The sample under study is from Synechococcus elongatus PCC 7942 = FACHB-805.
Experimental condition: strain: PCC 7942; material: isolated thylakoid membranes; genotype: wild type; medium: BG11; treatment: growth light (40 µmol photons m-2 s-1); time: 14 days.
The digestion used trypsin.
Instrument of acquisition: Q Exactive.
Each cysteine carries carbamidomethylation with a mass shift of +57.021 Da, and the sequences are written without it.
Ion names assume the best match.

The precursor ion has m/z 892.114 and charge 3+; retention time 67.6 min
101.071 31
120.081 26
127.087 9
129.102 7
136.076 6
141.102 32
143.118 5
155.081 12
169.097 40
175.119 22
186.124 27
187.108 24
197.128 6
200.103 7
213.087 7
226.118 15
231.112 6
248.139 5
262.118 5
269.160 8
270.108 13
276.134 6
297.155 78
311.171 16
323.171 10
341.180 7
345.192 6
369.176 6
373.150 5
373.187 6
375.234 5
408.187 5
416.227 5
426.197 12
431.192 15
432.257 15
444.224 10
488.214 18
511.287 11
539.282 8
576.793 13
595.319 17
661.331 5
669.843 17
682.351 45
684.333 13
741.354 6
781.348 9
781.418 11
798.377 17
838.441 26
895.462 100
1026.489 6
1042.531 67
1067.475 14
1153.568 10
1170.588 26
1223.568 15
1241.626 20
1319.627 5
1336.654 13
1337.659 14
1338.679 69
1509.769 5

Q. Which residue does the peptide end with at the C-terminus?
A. Arginine, i.e. R.

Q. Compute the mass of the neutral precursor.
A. First m/z − 1.00728, then × 3: 2673.320 Da.

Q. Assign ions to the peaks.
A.
175.119,y1+ +R
375.234,y3+ +TV
432.257,y4+ +G
595.319,y5+ +Y
682.351,y6+ +S
781.418,y7+ +V
838.441,y8+ +G
895.462,y9+ +G
1042.531,y10+ +F
1170.588,y11+ +Q
1241.626,y12+ +A
1338.679,y13+ +P
669.843,y13++
155.081,b2+ +GP
226.118,b3+ +A
373.187,b4+ +F
488.214,b5+ +D
684.333,b7+ +PV
798.377,b8+ +N
1067.475,b11+ +PDG
1223.568,b13+ +VG
1336.654,b14+ +L
1153.568,y11-NH3+
576.793,y11-H2O++
661.331,y13-NH3++
781.348,b8-NH3+
1319.627,b14-NH3+
127.087,a2+
345.192,a4+
1337.659,prec++
141.102,int. PA-CO
169.097,int. PA
187.108,int. VS
197.128,int. PV
200.103,int. AQ
213.087,int. DP
248.139,int. QF-CO
262.118,int. FGG
270.108,int. PDG
276.134,int. QF
297.155,int. PAQ
311.171,int. PVN
369.176,int. PDGV
426.197,int. DPVN
431.192,int. PAFD
444.224,int. PAQF
539.282,int. PDGVGL
101.071,imm. Q
120.081,imm. F
136.076,imm. Y

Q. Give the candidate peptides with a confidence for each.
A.
1. GPAFDPVNPDGVGLPAQFGGVSYGTVR (prob. 99%)

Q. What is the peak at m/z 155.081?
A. mz=155.081; ion=b2+; description=the first 2 residues (GP), charge 1+

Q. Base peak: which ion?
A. Peak m/z 895.462 -> y9+: the last 9 residues (GGVSYGTVR), charge 1+.

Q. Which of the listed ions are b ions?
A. b2, b3, b4, b5, b7, b8, b11, b13 and b14.